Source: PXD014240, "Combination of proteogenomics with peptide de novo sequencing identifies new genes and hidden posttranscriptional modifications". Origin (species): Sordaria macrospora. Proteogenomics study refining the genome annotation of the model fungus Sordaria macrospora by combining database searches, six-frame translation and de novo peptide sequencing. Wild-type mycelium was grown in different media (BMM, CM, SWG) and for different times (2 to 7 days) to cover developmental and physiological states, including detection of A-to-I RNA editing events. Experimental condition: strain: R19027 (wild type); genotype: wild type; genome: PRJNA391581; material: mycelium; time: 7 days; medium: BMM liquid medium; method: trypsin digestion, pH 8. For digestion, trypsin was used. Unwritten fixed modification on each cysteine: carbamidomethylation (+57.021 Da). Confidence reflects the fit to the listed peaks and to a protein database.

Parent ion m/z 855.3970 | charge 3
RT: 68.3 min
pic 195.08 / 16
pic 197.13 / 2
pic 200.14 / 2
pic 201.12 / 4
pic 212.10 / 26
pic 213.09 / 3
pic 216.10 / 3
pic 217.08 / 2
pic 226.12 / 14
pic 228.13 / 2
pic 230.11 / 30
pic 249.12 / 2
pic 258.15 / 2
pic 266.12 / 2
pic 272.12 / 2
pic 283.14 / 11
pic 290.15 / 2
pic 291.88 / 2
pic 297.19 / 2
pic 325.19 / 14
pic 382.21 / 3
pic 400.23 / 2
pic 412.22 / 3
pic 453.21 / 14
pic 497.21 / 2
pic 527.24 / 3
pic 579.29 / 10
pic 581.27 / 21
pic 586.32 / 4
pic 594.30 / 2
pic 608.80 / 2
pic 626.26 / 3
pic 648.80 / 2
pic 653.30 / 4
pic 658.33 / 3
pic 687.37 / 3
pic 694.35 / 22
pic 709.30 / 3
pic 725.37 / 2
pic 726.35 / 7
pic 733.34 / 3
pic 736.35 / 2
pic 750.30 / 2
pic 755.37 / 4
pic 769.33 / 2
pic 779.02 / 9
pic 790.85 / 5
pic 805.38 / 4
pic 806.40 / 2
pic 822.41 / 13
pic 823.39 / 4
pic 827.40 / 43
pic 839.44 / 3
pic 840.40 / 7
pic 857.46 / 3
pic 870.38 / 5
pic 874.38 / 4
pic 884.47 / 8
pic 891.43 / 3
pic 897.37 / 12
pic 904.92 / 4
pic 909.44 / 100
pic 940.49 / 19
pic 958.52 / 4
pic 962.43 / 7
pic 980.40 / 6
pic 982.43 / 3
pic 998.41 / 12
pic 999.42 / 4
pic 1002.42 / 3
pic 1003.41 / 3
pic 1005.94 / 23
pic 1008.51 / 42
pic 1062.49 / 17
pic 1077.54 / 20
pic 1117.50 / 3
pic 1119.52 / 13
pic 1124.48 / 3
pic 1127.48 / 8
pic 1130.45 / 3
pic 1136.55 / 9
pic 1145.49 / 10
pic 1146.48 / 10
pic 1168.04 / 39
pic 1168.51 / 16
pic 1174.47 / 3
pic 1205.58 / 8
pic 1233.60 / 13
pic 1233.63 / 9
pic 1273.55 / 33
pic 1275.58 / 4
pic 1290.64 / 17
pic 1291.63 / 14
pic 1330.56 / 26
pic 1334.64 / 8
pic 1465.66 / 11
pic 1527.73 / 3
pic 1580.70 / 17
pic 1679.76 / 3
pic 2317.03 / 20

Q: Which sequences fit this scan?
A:
1. TQPNLSDEVDMEQHITFGEFAR (0.99)

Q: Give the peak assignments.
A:
579.29	y(5)
290.15	y(5)²⁺
726.35	y(6) +F
827.40	y(7) +T
940.49	y(8) +I
1077.54	y(9) +H
1334.64	y(11) +EQ
1465.66	y(12) +M
733.34	y(12)²⁺
1580.70	y(13) +D
790.85	y(13)²⁺
1679.76	y(14) +V
840.40	y(14)²⁺
904.92	y(15)²⁺ +E
962.43	y(16)²⁺ +D
1005.94	y(17)²⁺ +S
1062.49	y(18)²⁺ +L
1119.52	y(19)²⁺ +N
1168.04	y(20)²⁺ +P
230.11	b(2) +TQ
594.30	y(10)-H2O²⁺
2317.03	y(20)-H2O
212.10	b(2)-H2O
213.09	b(2)-NH3
325.19	internal PNL
412.22	internal PNLS
527.24	internal PNLSD

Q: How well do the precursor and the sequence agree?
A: Theoretical m/z = 855.3956, thus error = +1.7 ppm.